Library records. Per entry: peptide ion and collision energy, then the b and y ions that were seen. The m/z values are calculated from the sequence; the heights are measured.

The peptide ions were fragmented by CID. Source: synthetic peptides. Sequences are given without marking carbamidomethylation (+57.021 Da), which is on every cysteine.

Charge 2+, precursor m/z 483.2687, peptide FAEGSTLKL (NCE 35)
mz[219.1128]=52 b2+,
mz[260.1969]=16 y2+,
mz[348.1554]=17 b3+,
mz[373.2809]=5 y3+,
mz[374.2160]=6 y7++,
mz[405.1768]=8 b4+,
mz[409.7346]=4 y8++,
mz[417.7214]=39 b8++,
mz[474.3286]=55 y4+,
mz[492.2089]=3 b5+,
mz[561.3607]=6 y5+,
mz[593.2566]=2 b6+,
mz[618.3821]=45 y6+,
mz[706.3406]=34 b7+,
mz[747.4247]=100 y7+,
mz[818.4618]=12 y8+,
mz[834.4356]=29 b8+

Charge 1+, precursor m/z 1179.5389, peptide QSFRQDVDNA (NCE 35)
mz[519.2674]=2 b4+,
mz[647.3260]=2 b5+,
mz[762.3529]=25 b6+,
mz[861.4213]=5 b7+,
mz[964.4483]=3 y8+,
mz[976.4483]=100 b8+,
mz[1090.4912]=6 b9+

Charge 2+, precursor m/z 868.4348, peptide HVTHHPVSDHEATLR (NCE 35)
mz[338.1823]=4 b3+,
mz[460.2878]=6 y4+,
mz[475.2412]=7 b4+,
mz[514.2620]=1 y9++,
mz[562.7884]=2 y10++,
mz[589.3304]=22 y5+,
mz[612.3001]=29 b5+,
mz[631.3178]=3 y11++,
mz[699.8473]=13 y12++,
mz[726.3893]=28 y6+,
mz[781.3790]=5 b14++,
mz[808.4213]=5 b7+,
mz[841.4163]=13 y7+,
mz[928.4483]=6 y8+,
mz[1010.4802]=18 b9+,
mz[1027.5167]=2 y9+,
mz[1124.5695]=100 y10+,
mz[1261.6284]=21 y11+,
mz[1276.5818]=2 b11+,
mz[1398.6873]=8 y12+,
mz[1561.7506]=1 b14+

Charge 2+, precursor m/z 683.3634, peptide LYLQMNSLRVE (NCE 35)
mz[247.1288]=13 y2+,
mz[277.1547]=12 b2+,
mz[302.1767]=2 y5++,
mz[359.1981]=2 y6++,
mz[390.2387]=6 b3+,
mz[403.2299]=22 y3+,
mz[424.7184]=2 y7++,
mz[488.7477]=3 y8++,
mz[516.3140]=11 y4+,
mz[518.2973]=16 b4+,
mz[545.2897]=26 y9++,
mz[560.3026]=53 b9++,
mz[603.3461]=12 y5+,
mz[609.8368]=100 b10++,
mz[626.8214]=10 y10++,
mz[649.3378]=10 b5+,
mz[717.3890]=19 y6+,
mz[763.3807]=9 b6+,
mz[848.4294]=21 y7+,
mz[850.4128]=24 b7+,
mz[963.4968]=8 b8+,
mz[976.4880]=24 y8+,
mz[1089.5721]=18 y9+,
mz[1119.5979]=37 b9+,
mz[1218.6664]=12 b10+

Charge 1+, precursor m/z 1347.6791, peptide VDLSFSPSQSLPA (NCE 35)
mz[699.3672]=10 y7+,
mz[786.3992]=6 y8+,
mz[933.4677]=3 y9+,
mz[961.4625]=9 b9+,
mz[1020.4996]=3 y10+,
mz[1048.4945]=10 b10+,
mz[1133.5837]=8 y11+,
mz[1161.5786]=100 b11+,
mz[1258.6313]=5 b12+

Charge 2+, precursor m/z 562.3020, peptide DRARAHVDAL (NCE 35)
mz[272.1353]=2 b2+,
mz[354.1884]=2 b6++,
mz[403.7226]=23 b7++,
mz[461.2361]=100 b8++,
mz[496.7547]=7 b9++,
mz[499.2736]=2 b4+,
mz[504.7885]=60 y9++,
mz[554.2933]=24 y5+,
mz[625.3304]=1 y6+,
mz[852.4686]=2 y8+

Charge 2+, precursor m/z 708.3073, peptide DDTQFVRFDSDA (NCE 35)
mz[205.0819]=2 y2+,
mz[231.0612]=2 b2+,
mz[292.1139]=11 y3+,
mz[332.1089]=6 b3+,
mz[405.1931]=1 y7++,
mz[407.1409]=7 y4+,
mz[431.7063]=2 b7++,
mz[460.1674]=11 b4+,
mz[478.7273]=9 y8++,
mz[505.2405]=2 b8++,
mz[542.7565]=7 y9++,
mz[554.2093]=32 y5+,
mz[562.7540]=13 b9++,
mz[593.2804]=27 y10++,
mz[606.2700]=64 b10++,
mz[607.2358]=43 b5+,
mz[650.7938]=42 y11++,
mz[663.7835]=100 b11++,
mz[809.3788]=48 y7+,
mz[862.4053]=53 b7+,
mz[956.4472]=43 y8+,
mz[1009.4738]=22 b8+,
mz[1084.5059]=9 y9+,
mz[1124.5007]=35 b9+,
mz[1185.5535]=3 y10+,
mz[1211.5327]=26 b10+

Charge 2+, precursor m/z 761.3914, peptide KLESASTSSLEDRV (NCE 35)
mz[242.1863]=5 b2+,
mz[274.1874]=18 y2+,
mz[371.2289]=12 b3+,
mz[389.2143]=24 y3+,
mz[458.2609]=6 b4+,
mz[497.2460]=1 y9++,
mz[518.2569]=14 y4+,
mz[529.2980]=21 b5+,
mz[567.2878]=1 b11++,
mz[616.3301]=10 b6+,
mz[631.3409]=11 y5+,
mz[640.8019]=2 y12++,
mz[697.3439]=15 y13++,
mz[702.8519]=27 b13++,
mz[717.3777]=12 b7+,
mz[718.3730]=30 y6+,
mz[804.4098]=9 b8+,
mz[805.4050]=47 y7+,
mz[891.4418]=5 b9+,
mz[906.4527]=46 y8+,
mz[993.4847]=100 y9+,
mz[1004.5259]=9 b10+,
mz[1064.5219]=40 y10+,
mz[1133.5685]=29 b11+,
mz[1151.5538]=81 y11+,
mz[1248.5955]=24 b12+,
mz[1280.5964]=74 y12+,
mz[1393.6805]=43 y13+